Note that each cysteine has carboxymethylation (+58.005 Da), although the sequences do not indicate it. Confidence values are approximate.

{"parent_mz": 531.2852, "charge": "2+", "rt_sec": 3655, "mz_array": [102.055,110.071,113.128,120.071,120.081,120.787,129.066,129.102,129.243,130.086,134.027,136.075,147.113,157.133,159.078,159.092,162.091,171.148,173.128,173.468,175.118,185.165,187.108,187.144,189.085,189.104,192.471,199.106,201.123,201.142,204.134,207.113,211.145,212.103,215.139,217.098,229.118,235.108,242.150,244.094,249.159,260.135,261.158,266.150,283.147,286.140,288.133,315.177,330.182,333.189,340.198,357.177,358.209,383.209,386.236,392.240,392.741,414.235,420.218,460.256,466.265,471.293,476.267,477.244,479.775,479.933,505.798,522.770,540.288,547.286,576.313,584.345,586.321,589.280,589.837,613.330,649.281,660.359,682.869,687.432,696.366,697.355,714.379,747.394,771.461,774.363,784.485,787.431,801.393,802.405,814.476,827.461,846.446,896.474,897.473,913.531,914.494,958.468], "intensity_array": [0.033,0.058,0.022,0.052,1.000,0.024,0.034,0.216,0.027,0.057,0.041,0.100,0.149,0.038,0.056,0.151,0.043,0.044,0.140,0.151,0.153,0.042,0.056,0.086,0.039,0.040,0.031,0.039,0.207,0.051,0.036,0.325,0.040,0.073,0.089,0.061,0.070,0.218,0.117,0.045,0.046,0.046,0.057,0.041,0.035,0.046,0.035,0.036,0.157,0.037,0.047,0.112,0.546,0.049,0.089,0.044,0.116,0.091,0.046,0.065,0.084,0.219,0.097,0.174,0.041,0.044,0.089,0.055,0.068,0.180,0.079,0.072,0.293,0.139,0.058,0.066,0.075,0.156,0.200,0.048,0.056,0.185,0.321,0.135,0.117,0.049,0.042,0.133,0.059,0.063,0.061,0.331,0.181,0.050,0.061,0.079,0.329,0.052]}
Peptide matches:
  FSLQDLPNK, 99%
Mass error: +0.5 ppm
Explained intensity: 53%
Measured neutral mass: 1060.556 Da
Stretches of unproven order: none
Labelled peaks: 120.08: imm F | 129.10: y1-H2O | 130.09: y1-NH3 | 147.11: y1 | 173.13: internal SL-CO | 201.12: internal SL | 207.11: a2 | 211.15: internal LP | 212.10: internal PN | 217.10: b2-H2O | 229.12: internal DL | 235.11: b2 | 242.15: internal LQ | 244.09: internal QD | 261.16: y2 | 330.18: b3-H2O | 340.20: y3-H2O | 357.18: internal LQD | 358.21: y3 | 414.24: y7^2 | 471.29: y4 | 522.77: precursor-NH3^2 | 586.32: y5 | 696.37: y6-H2O | 697.36: y6-NH3 | 714.38: y6 | 827.46: y7 | 897.47: y8-NH3 | 914.49: y8

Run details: Material from Sus scrofa was analysed. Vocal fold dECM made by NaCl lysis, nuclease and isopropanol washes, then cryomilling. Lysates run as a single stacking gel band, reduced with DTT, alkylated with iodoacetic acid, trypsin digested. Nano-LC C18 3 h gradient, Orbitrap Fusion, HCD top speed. The sample: material: vocal fold; treatment: native (not decellularized). Proteolysis was carried out with trypsin. Recorded on Orbitrap Fusion.